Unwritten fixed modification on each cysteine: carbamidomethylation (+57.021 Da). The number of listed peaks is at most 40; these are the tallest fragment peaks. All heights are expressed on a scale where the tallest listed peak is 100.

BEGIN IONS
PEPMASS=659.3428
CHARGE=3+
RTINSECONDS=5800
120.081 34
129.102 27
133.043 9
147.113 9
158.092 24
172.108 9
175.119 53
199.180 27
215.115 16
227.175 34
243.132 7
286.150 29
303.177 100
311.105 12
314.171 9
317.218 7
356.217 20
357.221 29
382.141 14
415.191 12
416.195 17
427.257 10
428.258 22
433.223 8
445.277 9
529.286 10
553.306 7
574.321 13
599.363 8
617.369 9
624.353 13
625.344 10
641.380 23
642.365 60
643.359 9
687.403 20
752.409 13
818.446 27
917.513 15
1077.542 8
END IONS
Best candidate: GAKPQAQAFCVMIEQGLK (firm)
PTMs: only the fixed ones
Interpreted peaks: y(1) 147.113 | y(3) 317.218 | y(4) 445.277 | y(5) 574.321 | y(6) 687.403 | y(7) 818.446 | y(8) 917.513 | y(9) 1077.542 | b(6) 553.306 | b(8) 752.409 | y(1)-H2O 129.102 | b(3)-H2O²⁺ 120.081 | imm. C(cam) 133.043

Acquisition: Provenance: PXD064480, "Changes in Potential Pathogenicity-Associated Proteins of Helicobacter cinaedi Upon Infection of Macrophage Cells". The origin of the sample is Helicobacter cinaedi CCUG 18818 = ATCC BAA-847. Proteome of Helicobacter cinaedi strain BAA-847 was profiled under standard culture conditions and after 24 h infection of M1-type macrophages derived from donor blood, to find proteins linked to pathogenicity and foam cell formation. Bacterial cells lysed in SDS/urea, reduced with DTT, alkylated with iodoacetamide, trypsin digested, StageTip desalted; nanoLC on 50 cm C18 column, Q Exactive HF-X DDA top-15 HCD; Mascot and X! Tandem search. Recorded for this sample: strain: ATCC BAA-847. The peptides result from digestion with trypsin.